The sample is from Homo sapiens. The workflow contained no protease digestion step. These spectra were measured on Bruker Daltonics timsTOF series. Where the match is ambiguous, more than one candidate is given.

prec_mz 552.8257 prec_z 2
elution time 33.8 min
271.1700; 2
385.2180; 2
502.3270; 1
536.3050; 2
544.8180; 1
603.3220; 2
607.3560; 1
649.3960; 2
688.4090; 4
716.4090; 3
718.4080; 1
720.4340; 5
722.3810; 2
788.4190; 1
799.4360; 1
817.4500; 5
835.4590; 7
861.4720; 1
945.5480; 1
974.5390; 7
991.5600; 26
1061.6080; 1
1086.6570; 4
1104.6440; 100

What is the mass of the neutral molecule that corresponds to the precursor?
1103.637 Da; that is (m/z − 1.00728) times 2.

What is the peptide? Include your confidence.
- IRDAFLTRL [0.99]

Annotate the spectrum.
y4 at 502.3270 | y5 at 649.3960 | y6 at 720.4340 | y7 at 835.4590 | y8 at 991.5600 | b3 at 385.2180 | b5 at 603.3220 | b6 at 716.4090 | b7 at 817.4500 | y2-NH3 at 271.1700 | y8-NH3 at 974.5390 | b7-H2O at 799.4360 | a6 at 688.4090 | precursor at 1104.6440

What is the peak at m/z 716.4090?
m/z 716.4090 represents b6, namely the first 6 residues (IRDAFL), charge 1+.